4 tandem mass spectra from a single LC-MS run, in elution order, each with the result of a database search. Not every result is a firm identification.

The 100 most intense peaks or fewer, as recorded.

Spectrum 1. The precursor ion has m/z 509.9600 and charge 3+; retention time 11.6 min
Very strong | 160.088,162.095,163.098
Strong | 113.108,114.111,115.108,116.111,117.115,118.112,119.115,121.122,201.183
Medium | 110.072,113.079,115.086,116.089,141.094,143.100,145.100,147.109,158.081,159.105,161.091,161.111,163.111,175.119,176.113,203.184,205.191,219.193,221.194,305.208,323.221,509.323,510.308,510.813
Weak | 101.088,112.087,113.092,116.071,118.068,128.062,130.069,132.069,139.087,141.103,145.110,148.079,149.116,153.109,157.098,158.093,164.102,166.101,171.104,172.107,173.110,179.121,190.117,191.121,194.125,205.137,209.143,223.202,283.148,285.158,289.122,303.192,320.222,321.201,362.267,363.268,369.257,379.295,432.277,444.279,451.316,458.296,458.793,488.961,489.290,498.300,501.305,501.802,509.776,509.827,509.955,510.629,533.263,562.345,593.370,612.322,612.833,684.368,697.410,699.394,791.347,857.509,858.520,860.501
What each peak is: imm. R-NH3 at 112.087, reporter at 113.108, reporter at 114.111, reporter at 115.108, reporter at 116.111, reporter at 117.115, reporter at 118.112, reporter at 119.115, reporter at 121.122, y1-NH3 at 158.093, y1 at 175.119, whole tag at 305.208, b1++ at 369.257, b3++ at 498.300, precursor+++ at 509.955, y5 at 533.263, y7 at 791.347
Sequence: [iTRAQ8plex]-K[iTRAQ8plex]EESSPSR
Probability: 0.70

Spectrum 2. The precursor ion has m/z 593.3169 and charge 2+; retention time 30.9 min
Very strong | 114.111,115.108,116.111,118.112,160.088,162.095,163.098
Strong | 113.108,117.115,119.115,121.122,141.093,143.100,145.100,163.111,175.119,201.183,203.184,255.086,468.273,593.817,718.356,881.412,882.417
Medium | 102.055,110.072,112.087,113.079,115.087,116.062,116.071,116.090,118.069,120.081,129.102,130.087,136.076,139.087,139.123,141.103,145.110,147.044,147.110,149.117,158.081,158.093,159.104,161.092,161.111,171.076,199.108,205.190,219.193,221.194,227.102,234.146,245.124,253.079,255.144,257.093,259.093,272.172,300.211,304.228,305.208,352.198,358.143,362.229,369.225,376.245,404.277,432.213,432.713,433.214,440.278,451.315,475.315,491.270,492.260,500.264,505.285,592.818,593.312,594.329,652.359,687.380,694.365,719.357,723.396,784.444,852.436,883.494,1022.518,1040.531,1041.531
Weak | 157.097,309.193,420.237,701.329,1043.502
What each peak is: imm. E at 102.055, imm. R-NH3 at 112.087, reporter at 113.108, reporter at 114.111, reporter at 115.108, reporter at 116.111, reporter at 117.115, reporter at 118.112, reporter at 119.115, reporter at 121.122, imm. Y at 136.076, y1-NH3 at 158.093, y1 at 175.119, y2-NH3 at 245.124, a1 at 440.278, b1 at 468.273, y4 at 492.260, precursor++ at 593.312, precursor++ M+1 at 593.817, b3 at 694.365, y6-NH3 at 701.329, y6 at 718.356, y6 M+1 at 719.357
Sequence: [iTRAQ8plex]-YPEMVSR
Probability: 0.90

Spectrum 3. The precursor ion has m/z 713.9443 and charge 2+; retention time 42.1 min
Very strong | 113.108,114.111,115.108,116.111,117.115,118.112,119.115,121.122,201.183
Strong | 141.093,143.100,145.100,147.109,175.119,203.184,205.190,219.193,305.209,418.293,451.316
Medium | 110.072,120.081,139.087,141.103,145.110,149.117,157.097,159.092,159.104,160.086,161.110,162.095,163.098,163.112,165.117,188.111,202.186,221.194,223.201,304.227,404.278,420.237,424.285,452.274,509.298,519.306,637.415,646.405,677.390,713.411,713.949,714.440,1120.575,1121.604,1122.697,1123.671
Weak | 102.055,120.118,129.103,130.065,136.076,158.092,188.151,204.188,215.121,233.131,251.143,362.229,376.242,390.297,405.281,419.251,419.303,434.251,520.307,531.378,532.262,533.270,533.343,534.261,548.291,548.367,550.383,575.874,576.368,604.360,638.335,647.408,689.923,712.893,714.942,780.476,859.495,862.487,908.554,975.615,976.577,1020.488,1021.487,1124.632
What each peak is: reporter at 113.108, reporter at 114.111, reporter at 115.108, reporter at 116.111, reporter at 117.115, reporter at 118.112, reporter at 119.115, reporter at 120.118, reporter at 121.122, whole tag at 305.209, a1 at 424.285, y1 at 451.316, b1 at 452.274, b2 at 509.298, y2 at 550.383, y3 at 637.415, b4 at 677.390, b6-H2O at 859.495, y7 at 975.615, b7 at 976.577
Sequence: [iTRAQ8plex]-FGPALSVK[iTRAQ8plex]
Probability: 0.90

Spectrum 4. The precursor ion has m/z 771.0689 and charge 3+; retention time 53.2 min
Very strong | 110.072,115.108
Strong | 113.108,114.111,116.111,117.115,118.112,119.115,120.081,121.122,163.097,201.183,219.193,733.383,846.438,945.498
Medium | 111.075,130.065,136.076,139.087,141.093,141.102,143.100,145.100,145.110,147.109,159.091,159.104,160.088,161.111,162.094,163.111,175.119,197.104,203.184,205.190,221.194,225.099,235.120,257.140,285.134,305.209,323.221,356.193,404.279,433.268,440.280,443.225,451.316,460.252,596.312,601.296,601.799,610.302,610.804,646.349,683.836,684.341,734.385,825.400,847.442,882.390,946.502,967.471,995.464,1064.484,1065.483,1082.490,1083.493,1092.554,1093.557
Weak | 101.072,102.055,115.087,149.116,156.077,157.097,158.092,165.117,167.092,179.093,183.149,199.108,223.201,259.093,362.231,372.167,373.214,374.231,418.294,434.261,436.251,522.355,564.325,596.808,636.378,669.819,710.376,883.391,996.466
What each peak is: imm. Q at 101.072, imm. H at 110.072, imm. H M+1 at 111.075, reporter at 113.108, reporter at 114.111, reporter at 115.108, reporter at 116.111, reporter at 117.115, reporter at 118.112, reporter at 119.115, reporter at 121.122, imm. Y at 136.076, y1-NH3 at 158.092, y1 at 175.119, whole tag at 305.209, y3-NH3 at 356.193, internal SHF at 372.167, y3 at 373.214, b1 at 433.268, y4-NH3 at 443.225, y4 at 460.252, b8-H2O++ at 601.296, b8-H2O++ M+1 at 601.799, b8++ at 610.302, b8++ M+1 at 610.804, y6 at 646.349, b9++ at 683.836, b9++ M+1 at 684.341, b3 at 710.376, y7 at 733.383, y7 M+1 at 734.385, b4 at 825.400
Sequence: [iTRAQ8plex]-QYNDGLSHFVISSVSPTR
Probability: 0.99

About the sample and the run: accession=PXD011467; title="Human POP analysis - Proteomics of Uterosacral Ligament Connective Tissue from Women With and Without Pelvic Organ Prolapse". Species sampled: Homo sapiens. Sample details: material: uterosacral ligament connective tissue. The protease here was trypsin. The peptides were measured on Q Exactive.